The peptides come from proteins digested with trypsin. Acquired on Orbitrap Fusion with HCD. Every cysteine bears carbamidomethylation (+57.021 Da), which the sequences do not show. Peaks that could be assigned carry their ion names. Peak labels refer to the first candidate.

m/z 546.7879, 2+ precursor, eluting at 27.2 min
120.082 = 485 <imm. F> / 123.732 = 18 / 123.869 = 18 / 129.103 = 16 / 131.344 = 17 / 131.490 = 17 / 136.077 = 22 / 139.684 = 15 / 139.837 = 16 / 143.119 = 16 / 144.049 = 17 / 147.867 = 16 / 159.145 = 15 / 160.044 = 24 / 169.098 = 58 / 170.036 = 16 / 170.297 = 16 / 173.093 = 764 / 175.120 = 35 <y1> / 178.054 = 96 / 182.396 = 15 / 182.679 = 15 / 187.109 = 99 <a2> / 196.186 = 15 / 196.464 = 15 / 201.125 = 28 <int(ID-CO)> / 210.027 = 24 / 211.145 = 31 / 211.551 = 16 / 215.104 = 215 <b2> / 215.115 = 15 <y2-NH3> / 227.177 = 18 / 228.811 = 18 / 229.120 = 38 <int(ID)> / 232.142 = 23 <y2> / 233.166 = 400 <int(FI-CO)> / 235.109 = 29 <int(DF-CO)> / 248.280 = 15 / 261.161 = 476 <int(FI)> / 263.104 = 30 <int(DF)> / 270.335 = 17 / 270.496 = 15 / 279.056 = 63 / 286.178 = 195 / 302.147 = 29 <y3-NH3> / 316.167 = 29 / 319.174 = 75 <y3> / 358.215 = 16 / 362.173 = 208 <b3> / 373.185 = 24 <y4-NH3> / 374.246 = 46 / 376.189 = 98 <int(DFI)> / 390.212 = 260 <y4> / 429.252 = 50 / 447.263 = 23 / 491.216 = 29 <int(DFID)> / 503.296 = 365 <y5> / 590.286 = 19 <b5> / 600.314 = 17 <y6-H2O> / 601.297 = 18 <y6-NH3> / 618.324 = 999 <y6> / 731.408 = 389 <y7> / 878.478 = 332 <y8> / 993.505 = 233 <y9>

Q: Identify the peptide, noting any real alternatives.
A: VDFIDIASGR
Confidence: 99%
Lower-ranked matches: none

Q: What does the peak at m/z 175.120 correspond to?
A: You are looking at y1 at m/z 175.120, which corresponds to the last residue (R), charge 1+.

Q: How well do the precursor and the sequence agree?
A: A theoretical m/z of 546.7878 puts the error at +0.1 ppm.